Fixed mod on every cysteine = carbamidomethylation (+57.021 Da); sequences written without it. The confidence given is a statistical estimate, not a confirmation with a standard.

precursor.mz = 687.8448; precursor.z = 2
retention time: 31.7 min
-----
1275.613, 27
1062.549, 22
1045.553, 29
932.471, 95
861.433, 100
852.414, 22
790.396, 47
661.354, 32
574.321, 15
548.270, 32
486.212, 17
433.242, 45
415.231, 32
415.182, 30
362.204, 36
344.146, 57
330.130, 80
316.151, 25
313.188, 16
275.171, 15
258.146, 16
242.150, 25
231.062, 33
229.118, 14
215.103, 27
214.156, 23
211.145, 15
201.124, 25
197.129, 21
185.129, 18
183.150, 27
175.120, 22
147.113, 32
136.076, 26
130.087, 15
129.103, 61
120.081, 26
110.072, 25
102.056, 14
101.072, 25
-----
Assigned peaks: 147.113 -> y1 | 275.171 -> y2 | 362.204 -> y3 | 433.242 -> y4 | 548.270 -> y5 | 661.354 -> y6 | 790.396 -> y7 | 861.433 -> y8 | 932.471 -> y9 | 1045.553 -> y10 | 1275.613 -> y12 | 215.103 -> b2 | 330.130 -> b3 | 129.103 -> y1-H2O | 130.087 -> y1-NH3 | 258.146 -> y2-NH3 | 415.231 -> y4-H2O | 185.129 -> int LA | 201.124 -> int DL-CO | 229.118 -> int DL | 231.062 -> int DD | 344.146 -> int DDL | 415.182 -> int DDLA | 101.072 -> Imm-Q | 102.056 -> Imm-E
ID: VDDLAAELDASQK - 0.99
Chemical formula: C57H95N15O24
Monoisotopic mass: 1373.6674 Da
Bonds covered: 12 of 12
Precursor neutral mass: 1373.675 Da

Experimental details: Six edible insect species were profiled by nanoflow LC-MS/MS to build homology-based protein databases and detect allergens. The design compares species rather than treatments. Sample details: material: dried whole insect powder. Cleavage enzyme: trypsin. The peptides were measured on Q Exactive HF.